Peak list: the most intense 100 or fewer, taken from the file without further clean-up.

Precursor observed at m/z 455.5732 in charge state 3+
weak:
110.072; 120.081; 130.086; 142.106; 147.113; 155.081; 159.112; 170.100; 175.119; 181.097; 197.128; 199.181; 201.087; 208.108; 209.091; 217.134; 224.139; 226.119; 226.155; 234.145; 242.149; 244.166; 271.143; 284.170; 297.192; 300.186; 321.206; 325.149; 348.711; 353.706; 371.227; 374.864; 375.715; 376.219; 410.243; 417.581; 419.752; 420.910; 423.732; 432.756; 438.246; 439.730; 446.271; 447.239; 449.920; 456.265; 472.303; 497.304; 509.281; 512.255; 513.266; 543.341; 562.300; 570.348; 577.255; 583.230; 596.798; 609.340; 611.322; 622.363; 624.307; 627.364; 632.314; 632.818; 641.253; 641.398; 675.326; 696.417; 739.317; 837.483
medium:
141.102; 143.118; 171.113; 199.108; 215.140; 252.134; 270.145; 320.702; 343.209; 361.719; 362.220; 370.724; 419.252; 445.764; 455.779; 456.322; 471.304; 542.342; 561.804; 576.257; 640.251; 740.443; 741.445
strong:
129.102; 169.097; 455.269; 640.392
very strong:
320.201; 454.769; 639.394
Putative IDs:
* ELPFGDKDTKSK (fairly high)
Monoisotopic mass: 1363.6983 Da | Organism: Mus musculus | Neutral mass: 1363.698 Da
Assigned peaks: 147.113 y1 | 234.145 y2 | 353.706 y6++ | 439.730 y8++ | 513.266 y9++ | 374.864 y10+++ | 129.102 y1-H2O | 130.086 y1-NH3 | 215.140 a2 | 120.081 imm F
Further peaks fit a co-eluting peptide: KHFTILDAPGHK [z=3] - 284.170 y2 | 438.246 y4 | 509.281 y5 | 624.307 y6 | 740.443 b6

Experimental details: The analysed material came from Mus musculus. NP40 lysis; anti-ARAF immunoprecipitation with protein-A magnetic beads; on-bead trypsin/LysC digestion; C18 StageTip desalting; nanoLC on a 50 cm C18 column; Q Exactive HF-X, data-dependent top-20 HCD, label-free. Recorded for this sample: strain: NRAS-mutated mouse melanoma cells; material: cultured melanoma cells; medium: HAM F-12 with 10% fetal bovine serum; extract: anti-ARAF immunoprecipitation, on-bead tryptic digest. The enzyme used for digestion was trypsin. Setup: Q Exactive HF-X, HCD.